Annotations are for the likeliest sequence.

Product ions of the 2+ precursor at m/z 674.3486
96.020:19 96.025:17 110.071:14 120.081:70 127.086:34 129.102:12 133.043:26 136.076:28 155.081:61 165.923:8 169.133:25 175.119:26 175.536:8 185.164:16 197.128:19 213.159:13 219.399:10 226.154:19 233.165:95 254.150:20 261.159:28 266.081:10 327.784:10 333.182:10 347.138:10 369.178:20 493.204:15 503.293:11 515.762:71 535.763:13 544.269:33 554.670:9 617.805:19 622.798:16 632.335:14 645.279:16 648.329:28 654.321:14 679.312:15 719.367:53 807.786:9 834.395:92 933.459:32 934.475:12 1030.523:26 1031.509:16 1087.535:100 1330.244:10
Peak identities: [(175.119, "y1"), (503.293, "y4"), (632.335, "y5"), (719.367, "y6"), (834.395, "y7"), (933.459, "y8"), (1030.523, "y9"), (515.762, "y9 2+"), (1087.535, "y10"), (544.269, "y10 2+"), (617.805, "y11 2+"), (261.159, "b2"), (535.763, "y10-NH3 2+"), (233.165, "a2"), (127.086, "internal GP-CO"), (155.081, "internal GP"), (169.133, "internal PV-CO"), (197.128, "internal PV"), (254.150, "internal GPV"), (369.178, "internal GPVD"), (120.081, "F immonium")]
ID: LFGPVDSEQLSR
Certainty: 99%
Modifications: none | Chemical formula: C59H94N16O20 | Theoretical neutral mass: 1346.6830 Da | Mass error: -0.3 ppm | Source protein: Cyclin-dependent kinase inhibitor 1 (CDKN1A, P38936) | Species: Homo sapiens | Order not fixed by the main ion series: Q9-S11

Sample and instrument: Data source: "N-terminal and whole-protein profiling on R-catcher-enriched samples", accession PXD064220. Species of origin: Homo sapiens. Conditions of this sample: material: cell line lysate, R-catcher-enriched proteins; treatment: R-catcher pull-down (N-terminal arginylation binder); extract: whole-protein tryptic digest, high-pH RPLC fractionated; fraction: high-pH fraction 07. Peptides were produced with trypsin as the protease. Acquisition: HCD on Q Exactive.